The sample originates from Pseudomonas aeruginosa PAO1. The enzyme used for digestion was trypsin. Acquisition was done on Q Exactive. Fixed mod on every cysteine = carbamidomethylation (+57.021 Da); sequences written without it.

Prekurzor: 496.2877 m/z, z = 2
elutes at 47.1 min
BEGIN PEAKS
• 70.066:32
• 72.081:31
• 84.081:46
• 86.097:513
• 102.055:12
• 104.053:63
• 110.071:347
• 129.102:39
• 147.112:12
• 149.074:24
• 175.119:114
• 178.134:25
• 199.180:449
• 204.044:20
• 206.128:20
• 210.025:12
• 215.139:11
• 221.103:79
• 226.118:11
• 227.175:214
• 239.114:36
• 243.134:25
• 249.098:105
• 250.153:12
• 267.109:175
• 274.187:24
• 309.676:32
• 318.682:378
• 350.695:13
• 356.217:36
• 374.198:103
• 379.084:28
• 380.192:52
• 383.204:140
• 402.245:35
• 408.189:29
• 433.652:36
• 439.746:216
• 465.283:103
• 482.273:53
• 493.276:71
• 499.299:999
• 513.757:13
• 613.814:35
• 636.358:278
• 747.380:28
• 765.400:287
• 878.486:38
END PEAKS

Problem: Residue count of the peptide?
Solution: A total of 8 residues.

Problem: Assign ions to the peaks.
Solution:
immonium P 70.066
immonium V 72.081
immonium L/I 86.097
immonium E 102.055
immonium H 110.071
y1 175.119
a2 199.180
int. LE-CO 215.139
int. PQ 226.118
b2 227.175
int. EH-CO 239.114
int. LE 243.134
int. EH-H2O 249.098
y4²⁺ 250.153
int. EH 267.109
y2 274.187
y5²⁺ 318.682
b6-H2O²⁺ 350.695
b3 356.217
y6-H2O²⁺ 374.198
int. LEH 380.192
y6²⁺ 383.204
y3 402.245
y7²⁺ 439.746
a4 465.283
y4-NH3 482.273
b4 493.276
y4 499.299
y5 636.358
y6 765.400
y7 878.486

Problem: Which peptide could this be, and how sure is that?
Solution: LLEHPQVR (confidence 99%)

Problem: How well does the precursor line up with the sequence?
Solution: Theoretical m/z = 496.2878, thus error = -0.2 ppm.

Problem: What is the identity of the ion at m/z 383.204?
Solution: m/z 383.204 is due to y6²⁺, that is, the last 6 residues (EHPQVR), charge 2+.